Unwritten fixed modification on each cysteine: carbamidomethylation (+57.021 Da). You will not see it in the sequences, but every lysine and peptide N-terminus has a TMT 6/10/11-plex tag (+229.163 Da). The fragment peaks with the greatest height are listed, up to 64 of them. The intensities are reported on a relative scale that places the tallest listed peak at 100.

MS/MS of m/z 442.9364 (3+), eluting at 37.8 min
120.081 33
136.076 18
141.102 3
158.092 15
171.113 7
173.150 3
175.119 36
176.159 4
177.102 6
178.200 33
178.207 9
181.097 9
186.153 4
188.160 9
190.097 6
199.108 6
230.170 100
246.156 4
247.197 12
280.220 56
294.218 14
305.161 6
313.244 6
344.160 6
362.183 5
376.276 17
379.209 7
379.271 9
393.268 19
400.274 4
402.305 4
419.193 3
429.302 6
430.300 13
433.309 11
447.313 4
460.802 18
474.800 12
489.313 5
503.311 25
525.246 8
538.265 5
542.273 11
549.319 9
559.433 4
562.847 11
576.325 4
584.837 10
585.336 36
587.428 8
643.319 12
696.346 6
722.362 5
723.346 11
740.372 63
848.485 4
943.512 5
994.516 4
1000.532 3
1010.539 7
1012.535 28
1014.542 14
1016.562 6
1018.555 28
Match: KPTYGFR, very strong
Chemical formula: C57[13C]8H101N13[15N]2O14
Theoretical neutral mass: 1325.7862 Da
Error: +0.9 ppm
Intensity explained: 48%
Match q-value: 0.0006
Protein: Glucose-6-phosphatase catalytic subunit 1 (G6pc1, P35576)
Location: 143-149
Taxon: Mus musculus
Order not fixed by the main ion series: none
Annotated peaks: 230.170 -> tag ion | 740.372 -> y6 | 175.119 -> y1 | 120.081 -> immonium F | 503.311 -> b5^2 | 393.268 -> b3^2 | 136.076 -> immonium Y | 158.092 -> y1-17 | 294.218 -> b1^2 | 643.319 -> y5 | 474.800 -> b4^2 | 542.273 -> y4 | 723.346 -> y6-17 | 587.428 -> b1 | 525.246 -> y4-17 | 379.209 -> y3 | 305.161 -> y2-17 | 722.362 -> y6-18 | 362.183 -> y3-17 | 559.433 -> a1 | 419.193 -> PTYG internal

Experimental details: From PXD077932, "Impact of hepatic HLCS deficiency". The sample material stems from Mus musculus. Recorded for this sample: run type: fraction series; material: liver; genotype: Hlcs floxed; time: 24 h fasted; tmt mix: eGFP-injected control and iCre-injected Hlcs liver knockout; fraction: 12. The protease here was trypsin. MS instrument: Orbitrap Fusion Lumos | fragmentation: HCD.